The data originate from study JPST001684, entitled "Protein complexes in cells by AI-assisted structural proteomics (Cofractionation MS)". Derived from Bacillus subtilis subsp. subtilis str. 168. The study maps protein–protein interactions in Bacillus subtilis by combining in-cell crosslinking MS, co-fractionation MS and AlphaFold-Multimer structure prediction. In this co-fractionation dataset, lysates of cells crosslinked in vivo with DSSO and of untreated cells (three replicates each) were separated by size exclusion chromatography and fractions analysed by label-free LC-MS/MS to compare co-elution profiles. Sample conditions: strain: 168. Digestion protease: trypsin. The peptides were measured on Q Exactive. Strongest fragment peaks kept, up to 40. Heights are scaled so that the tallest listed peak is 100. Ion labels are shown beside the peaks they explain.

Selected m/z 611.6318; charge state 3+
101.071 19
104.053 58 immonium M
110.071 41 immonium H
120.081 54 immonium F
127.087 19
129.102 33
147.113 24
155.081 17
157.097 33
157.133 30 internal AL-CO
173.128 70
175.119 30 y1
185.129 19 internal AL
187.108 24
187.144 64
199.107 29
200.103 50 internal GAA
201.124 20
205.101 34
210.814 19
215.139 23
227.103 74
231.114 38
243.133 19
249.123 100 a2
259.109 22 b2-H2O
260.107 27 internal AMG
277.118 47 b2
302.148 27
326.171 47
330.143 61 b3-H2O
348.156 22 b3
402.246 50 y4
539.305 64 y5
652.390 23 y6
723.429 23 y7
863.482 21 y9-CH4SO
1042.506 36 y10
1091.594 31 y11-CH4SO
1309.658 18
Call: EFAMGAALN(+0.98)GM(+15.99)ALHGGLR
Certainty: 0.85
Alternatives: nothing close
Modifications: deamidation on N9 and oxidation on M11; Monoisotopic mass: 1831.8709 Da; Precursor error: +1.4 ppm; Cleavages seen: 8 of 17; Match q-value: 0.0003; Protein match: Transketolase (tkt, P45694); Measured neutral mass: 1831.874 Da